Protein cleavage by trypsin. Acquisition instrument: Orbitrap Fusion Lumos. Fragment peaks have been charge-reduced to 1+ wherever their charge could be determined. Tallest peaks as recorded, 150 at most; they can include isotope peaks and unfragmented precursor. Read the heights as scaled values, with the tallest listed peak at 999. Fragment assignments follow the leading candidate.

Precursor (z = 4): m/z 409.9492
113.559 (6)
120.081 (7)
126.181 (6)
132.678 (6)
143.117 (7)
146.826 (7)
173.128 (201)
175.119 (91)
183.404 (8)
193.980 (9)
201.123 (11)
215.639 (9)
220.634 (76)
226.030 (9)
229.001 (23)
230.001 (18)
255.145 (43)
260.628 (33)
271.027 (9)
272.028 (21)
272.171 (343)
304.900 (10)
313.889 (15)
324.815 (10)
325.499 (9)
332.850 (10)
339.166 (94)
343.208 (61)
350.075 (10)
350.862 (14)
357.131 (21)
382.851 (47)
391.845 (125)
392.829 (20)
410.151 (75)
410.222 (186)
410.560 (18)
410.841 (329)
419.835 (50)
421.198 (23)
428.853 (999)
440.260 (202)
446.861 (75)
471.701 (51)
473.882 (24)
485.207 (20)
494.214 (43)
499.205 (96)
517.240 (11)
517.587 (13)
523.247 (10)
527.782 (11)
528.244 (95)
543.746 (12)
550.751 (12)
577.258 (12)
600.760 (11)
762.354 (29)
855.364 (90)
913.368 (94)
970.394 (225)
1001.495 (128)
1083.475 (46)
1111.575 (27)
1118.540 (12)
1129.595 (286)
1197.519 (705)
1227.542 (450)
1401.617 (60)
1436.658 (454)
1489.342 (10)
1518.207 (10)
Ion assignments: {"1197.519": "b11", "1436.658": "y13", "272.171": "y2", "970.394": "b9", "440.260": "y4", "173.128": "a2", "913.368": "b8", "175.119": "y1", "220.634": "y4²⁺", "343.208": "y3", "1083.475": "b10", "255.145": "y2-NH3", "201.123": "b2", "120.081": "imm(F)"}
What it could be:
1. SLGQFNLDGINPAPR with a calcium ion in place of two protons (+37.947 Da) (unlocalised) (high, 90%)
Measured neutral mass: 1635.768 Da